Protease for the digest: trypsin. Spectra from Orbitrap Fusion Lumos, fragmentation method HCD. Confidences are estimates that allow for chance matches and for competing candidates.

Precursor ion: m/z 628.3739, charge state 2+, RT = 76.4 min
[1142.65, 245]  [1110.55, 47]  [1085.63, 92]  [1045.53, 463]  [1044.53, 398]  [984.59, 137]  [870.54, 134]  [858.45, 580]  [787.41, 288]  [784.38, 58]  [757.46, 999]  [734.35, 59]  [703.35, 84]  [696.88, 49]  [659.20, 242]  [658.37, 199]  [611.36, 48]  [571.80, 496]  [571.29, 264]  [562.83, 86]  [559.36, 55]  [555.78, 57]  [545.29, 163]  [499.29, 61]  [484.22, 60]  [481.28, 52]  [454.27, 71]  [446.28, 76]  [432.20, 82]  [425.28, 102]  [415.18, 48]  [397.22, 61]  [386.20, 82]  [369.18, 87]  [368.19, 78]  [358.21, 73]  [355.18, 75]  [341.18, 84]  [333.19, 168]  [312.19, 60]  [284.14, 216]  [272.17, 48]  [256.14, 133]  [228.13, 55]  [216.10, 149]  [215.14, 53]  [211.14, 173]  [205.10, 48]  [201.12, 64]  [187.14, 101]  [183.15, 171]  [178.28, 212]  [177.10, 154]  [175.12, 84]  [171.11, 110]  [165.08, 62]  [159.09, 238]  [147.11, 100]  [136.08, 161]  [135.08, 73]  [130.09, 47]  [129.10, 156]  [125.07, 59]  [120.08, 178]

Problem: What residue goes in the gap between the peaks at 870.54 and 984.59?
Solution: The residue matching the gap of 114.05 is asparagine (N), residue mass 114.04.

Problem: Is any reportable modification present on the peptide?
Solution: No modifications to list.

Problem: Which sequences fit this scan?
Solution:
1. IGTNLPTLLWK [99%]

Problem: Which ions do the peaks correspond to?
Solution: 147.11 is y1; 333.19 is y2; 446.28 is y3; 559.36 is y4; 757.46 is y6; 870.54 is y7; 984.59 is y8; 1085.63 is y9; 1142.65 is y10; 171.11 is b2; 386.20 is b4; 499.29 is b5; 129.10 is y1-H2O; 130.09 is y1-NH3; 562.83 is y10-H2O²⁺; 368.19 is b4-H2O; 369.18 is b4-NH3; 481.28 is b5-H2O; 358.21 is a4; 312.19 is int(LPT); 425.28 is int(LPTL); 611.36 is int(PTLLW); 159.09 is imm W

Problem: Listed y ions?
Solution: y1, y2, y3, y4, y6, y7, y8, y9 and y10.